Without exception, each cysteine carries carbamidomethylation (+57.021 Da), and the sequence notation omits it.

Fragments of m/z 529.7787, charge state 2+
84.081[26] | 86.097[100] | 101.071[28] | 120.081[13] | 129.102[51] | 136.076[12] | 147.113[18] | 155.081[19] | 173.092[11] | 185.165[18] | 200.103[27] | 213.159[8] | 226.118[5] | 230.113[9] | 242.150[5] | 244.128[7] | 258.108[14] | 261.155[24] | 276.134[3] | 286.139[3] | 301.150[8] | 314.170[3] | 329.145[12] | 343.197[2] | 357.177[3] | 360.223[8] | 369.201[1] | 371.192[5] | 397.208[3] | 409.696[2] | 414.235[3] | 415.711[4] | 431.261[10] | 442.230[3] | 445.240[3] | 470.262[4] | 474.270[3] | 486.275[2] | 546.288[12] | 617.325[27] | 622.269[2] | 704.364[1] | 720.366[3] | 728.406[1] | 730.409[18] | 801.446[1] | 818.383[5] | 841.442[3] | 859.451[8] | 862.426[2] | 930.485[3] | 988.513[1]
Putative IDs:
- AGAELADAVNK | 99%
Intensity explained: 75%
Bonds covered: 9 of 10
Measured neutral mass: 1057.543 Da
Order not fixed by the main ion series: A1-G2
Ion assignments: immonium K-NH3 at 84.081, immonium L/I at 86.097, a2 at 101.071, y1-H2O at 129.102, y1 at 147.113, b3 at 200.103, y2-NH3 at 244.128, int GAE at 258.108, y2 at 261.155, int DAV at 286.139, a4 at 301.150, int AEL at 314.170, b4 at 329.145, y3-NH3 at 343.197, int ADAV at 357.177, y3 at 360.223, int GAEL at 371.192, y4-NH3 at 414.235, y4 at 431.261, b5 at 442.230, y5 at 546.288, y6 at 617.325, y7 at 730.409, y8-H2O at 841.442, y8 at 859.451, y9 at 930.485

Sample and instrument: enzyme=trypsin. Acquired on Q Exactive HF.